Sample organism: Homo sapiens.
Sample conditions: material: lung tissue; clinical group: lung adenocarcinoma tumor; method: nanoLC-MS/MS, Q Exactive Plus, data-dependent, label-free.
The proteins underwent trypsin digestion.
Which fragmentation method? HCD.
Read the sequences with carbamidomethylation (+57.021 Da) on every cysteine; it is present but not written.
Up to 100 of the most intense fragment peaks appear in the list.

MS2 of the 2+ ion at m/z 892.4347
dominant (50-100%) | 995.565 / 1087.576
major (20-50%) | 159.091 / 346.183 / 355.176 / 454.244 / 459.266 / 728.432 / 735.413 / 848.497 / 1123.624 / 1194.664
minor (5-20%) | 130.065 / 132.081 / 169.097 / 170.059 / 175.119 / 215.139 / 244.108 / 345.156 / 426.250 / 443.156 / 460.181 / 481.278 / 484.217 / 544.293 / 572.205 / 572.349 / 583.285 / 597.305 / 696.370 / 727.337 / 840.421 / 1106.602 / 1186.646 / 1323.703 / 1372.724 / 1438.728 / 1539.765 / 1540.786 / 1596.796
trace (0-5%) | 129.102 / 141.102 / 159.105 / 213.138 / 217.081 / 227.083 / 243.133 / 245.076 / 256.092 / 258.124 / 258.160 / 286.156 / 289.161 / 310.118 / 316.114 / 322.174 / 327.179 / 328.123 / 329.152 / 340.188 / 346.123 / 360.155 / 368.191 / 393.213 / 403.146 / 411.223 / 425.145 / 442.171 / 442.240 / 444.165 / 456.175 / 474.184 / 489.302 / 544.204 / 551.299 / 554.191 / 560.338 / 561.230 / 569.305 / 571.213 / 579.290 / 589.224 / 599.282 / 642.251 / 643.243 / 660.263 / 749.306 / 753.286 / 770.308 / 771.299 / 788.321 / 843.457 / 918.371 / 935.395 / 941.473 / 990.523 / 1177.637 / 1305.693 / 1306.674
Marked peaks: 175.119 is y1 +R, 289.161 is y2 +N, 346.183 is y3 +G, 459.266 is y4 +L, 572.349 is y5 +I, 735.413 is y6 +Y, 848.497 is y7 +I, 995.565 is y8 +F, 1123.624 is y9 +Q, 1194.664 is y10 +A, 1323.703 is y11 +E, 1438.728 is y12 +D, 1539.765 is y13 +T, 1596.796 is y14 +G, 244.108 is b2 +WG, 345.156 is b3 +T, 460.181 is b4 +D, 589.224 is b5 +E, 660.263 is b6 +A, 788.321 is b7 +Q, 935.395 is b8 +F, 329.152 is y3-NH3, 442.240 is y4-NH3, 1106.602 is y9-NH3, 1177.637 is y10-NH3, 1305.693 is y11-H2O, 1306.674 is y11-NH3, 442.171 is b4-H2O, 571.213 is b5-H2O, 642.251 is b6-H2O, 770.308 is b7-H2O, 771.299 is b7-NH3, 918.371 is b8-NH3, 561.230 is a5, 217.081 is int(TD), 245.076 is int(DE), 316.114 is int(DEA), 346.123 is int(TDE), 403.146 is int(GTDE), 159.091 is W immonium
Best candidate: WGTDEAQFIYILGNR isolated at M+1, probability 0.90
Calculated monoisotopic mass: 1781.8737 Da | Bonds covered: 14 of 14 | Precursor neutral mass: 1782.855 Da (M+1 peak) | Residues whose order the peaks leave open: none